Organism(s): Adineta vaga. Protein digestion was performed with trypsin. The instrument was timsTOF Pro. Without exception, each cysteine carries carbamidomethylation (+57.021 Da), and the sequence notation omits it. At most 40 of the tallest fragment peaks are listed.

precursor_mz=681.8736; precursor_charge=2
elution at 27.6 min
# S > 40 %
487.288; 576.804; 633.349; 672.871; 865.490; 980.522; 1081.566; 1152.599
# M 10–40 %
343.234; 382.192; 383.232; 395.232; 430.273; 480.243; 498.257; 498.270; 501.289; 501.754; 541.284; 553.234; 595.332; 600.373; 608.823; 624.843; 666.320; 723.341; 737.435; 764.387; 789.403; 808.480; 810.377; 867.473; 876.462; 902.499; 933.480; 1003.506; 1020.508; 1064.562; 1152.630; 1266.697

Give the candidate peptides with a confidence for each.
PIATN[+0.9840]GAHIGSPVK, 99%

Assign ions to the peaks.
{"343.234": "y3+", "430.273": "y4+", "487.288": "y5+", "600.373": "y6+", "737.435": "y7+", "808.480": "y8+", "865.490": "y9+", "980.522": "y10+", "1081.566": "y11+", "541.284": "y11++", "1152.599": "y12+", "576.804": "y12++", "633.349": "y13++", "383.232": "b4+", "498.257": "b5+", "382.192": "b8++", "876.462": "b9+", "933.480": "b10+", "1020.508": "b11+", "608.823": "b13++", "624.843": "y13-NH3++", "480.243": "b5-H2O+", "501.754": "b11-H2O++", "672.871": "parent-H2O++"}

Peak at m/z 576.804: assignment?
The peak at m/z 576.804 comes from y12++, that is, the last 12 residues (ATNGAHIGSPVK), charge 2+.